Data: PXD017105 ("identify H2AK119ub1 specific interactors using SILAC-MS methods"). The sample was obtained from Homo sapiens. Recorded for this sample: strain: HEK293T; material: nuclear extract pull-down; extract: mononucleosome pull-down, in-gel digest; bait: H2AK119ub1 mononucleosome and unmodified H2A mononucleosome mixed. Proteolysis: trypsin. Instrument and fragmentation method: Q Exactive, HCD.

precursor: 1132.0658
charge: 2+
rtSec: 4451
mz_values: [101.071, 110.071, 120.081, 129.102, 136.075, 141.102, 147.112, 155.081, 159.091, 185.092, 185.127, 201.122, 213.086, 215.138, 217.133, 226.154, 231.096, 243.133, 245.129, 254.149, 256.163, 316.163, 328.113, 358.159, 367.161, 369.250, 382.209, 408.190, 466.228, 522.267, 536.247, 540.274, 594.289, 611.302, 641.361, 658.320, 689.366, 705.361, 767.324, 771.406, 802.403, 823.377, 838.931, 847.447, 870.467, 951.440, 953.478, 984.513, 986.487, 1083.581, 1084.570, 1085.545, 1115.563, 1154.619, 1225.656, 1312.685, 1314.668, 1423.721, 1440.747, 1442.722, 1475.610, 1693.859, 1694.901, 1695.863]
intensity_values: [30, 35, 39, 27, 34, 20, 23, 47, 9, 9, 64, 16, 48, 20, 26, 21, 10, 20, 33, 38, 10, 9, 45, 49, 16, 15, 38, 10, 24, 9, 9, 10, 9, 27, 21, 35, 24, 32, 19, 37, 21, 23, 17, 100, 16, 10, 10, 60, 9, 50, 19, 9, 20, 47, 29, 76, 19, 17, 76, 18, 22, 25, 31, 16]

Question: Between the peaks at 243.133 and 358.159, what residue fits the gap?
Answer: Taking the difference yields 115.026, in agreement with aspartate (D), residue mass 115.027.

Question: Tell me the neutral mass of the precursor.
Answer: Neutral mass = 2 × (m/z − 1.00728) = 2262.117 Da.

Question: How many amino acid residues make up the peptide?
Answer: Its length is 21 residues.

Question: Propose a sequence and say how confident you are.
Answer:
* LEDPDPGVQSAAVNVIC(+57.02)ELAR(+10.01) (0.99)

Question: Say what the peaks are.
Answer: 101.071 [Imm-Q] | 155.081 [internal PG] | 185.092 [internal DP-CO] | 185.127 [y1+] | 213.086 [internal DP] | 215.138 [a2+] | 243.133 [b2+] | 254.149 [internal PGV] | 256.163 [y2+] | 328.113 [internal DPD] | 358.159 [b3+] | 367.161 [internal PDPG] | 369.250 [y3+] | 382.209 [internal PGVQ] | 466.228 [internal PDPGV] | 540.274 [internal PGVQSA] | 594.289 [internal PDPGVQ] | 658.320 [y5+] | 771.406 [y6+] | 823.377 [b8+] | 838.931 [y16-NH3++] | 847.447 [y16++] | 870.467 [y7+] | 951.440 [b9+] | 953.478 [y18++] | 984.513 [y8+] | 1083.581 [y9+] | 1154.619 [y10+] | 1225.656 [y11+] | 1312.685 [y12+] | 1423.721 [y13-NH3+] | 1440.747 [y13+]

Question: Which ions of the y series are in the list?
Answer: y1, y2, y3, y5, y6, y7, y8, y9, y10, y11, y12, y13, y16 and y18.

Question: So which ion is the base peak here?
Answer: The annotation at m/z 847.447 is y16++, which stands for the last 16 residues (PGVQSAAVNVICELAR), charge 2+.

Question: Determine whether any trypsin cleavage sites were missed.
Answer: No missed sites.

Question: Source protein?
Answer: AP-3 complex subunit delta-1 (AP3D1, O14617), residues 192 to 212.